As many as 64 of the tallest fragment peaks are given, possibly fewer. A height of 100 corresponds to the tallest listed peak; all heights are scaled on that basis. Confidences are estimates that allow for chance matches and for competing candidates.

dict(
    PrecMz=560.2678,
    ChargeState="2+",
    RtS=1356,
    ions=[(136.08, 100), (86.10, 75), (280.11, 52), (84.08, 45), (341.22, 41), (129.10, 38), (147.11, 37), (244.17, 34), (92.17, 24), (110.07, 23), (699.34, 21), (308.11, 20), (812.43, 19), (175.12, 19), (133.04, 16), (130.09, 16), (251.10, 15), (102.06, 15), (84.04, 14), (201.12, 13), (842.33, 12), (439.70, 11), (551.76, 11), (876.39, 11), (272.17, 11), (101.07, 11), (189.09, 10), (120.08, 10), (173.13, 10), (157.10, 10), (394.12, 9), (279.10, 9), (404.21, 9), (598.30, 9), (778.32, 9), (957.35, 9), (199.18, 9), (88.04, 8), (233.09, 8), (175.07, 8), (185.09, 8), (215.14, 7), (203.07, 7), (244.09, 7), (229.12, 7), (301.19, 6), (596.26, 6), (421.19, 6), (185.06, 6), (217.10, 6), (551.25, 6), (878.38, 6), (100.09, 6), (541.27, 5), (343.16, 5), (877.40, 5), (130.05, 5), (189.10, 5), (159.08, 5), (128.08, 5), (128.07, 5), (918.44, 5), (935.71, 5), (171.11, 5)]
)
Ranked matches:
- C[+57.0215]FLTGHGAEK - 0.99
Mods: carbamidomethylation on C1
Elemental formula: C48H74N14O15S
Theoretical neutral mass: 1118.5179 Da
Mass error: +2.8 ppm
Matched intensity: 45%
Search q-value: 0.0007
Protein match: Isoaspartyl peptidase/L-asparaginase (Asrgl1, Q8C0M9)
Taxon: Mus musculus
Precursor neutral mass: 1118.521 Da
Cleavage: one end was not made by the enzyme
Order not fixed by the main ion series: C1-F2, G7-E9
Ions assigned:
84.04: immonium E-H2O
84.08: immonium K-NH3
86.10: immonium L/I
102.06: immonium E
110.07: immonium H
120.08: immonium F
129.10: y1-H2O
130.09: y1-NH3
133.04: a1
147.11: y1
280.11: a2
308.11: b2
404.21: y4
421.19: b3
541.27: y5
551.76: parent-NH3²⁺
598.30: y6
699.34: y7
812.43: y8

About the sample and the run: Sample: Mus musculus. Recorded for this sample: material: brain tryptic digest; dose: 100 ng peptide injected. The sample was digested using trypsin. The instrument was Q Exactive, and the fragmentation method was HCD.